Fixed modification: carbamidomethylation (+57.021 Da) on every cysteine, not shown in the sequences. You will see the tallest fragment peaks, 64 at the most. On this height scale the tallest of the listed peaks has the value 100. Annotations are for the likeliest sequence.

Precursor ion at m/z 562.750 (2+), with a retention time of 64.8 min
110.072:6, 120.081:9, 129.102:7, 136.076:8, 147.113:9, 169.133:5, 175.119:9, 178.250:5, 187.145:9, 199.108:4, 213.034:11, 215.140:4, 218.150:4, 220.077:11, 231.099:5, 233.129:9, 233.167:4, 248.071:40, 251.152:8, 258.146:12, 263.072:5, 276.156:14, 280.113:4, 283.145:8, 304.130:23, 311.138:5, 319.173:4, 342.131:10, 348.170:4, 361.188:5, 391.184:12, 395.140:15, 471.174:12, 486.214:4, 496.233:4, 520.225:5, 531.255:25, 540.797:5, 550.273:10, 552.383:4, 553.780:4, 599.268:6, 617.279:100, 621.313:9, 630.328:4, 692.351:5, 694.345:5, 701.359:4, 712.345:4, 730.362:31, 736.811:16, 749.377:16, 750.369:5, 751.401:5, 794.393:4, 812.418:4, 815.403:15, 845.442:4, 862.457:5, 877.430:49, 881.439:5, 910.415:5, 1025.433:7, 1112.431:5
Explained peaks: 147.113 y1, 276.156 y2, 391.184 y3, 520.225 y4, 617.279 y5, 730.362 y6, 877.430 y7, 248.071 b2, 395.140 b3, 129.102 y1-H2O, 258.146 y2-H2O, 599.268 y5-H2O, 712.345 y6-H2O, 220.077 a2, 342.131 int PED, 471.174 int PEDE, 120.081 Imm-F
Potential peptides:
#1 SCFLPEDEK, probability 99%
Monoisotopic mass: 1123.4856 Da | Explained intensity: 51% | Backbone bonds with an ion: 7 of 8 | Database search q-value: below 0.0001 | Species: Caenorhabditis elegans | Observed mass: 1123.485 Da | Stretches of unproven order: S1-C2

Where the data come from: Species sampled: Caenorhabditis elegans. Sample details: material: whole body; genotype: wild type; treatment: Escherichia coli OP50 (control); time: 12 h post L4 (young adult); medium: peptone-free medium plates. Proteins were cut into peptides with trypsin. Measured on Orbitrap Fusion Lumos (HCD).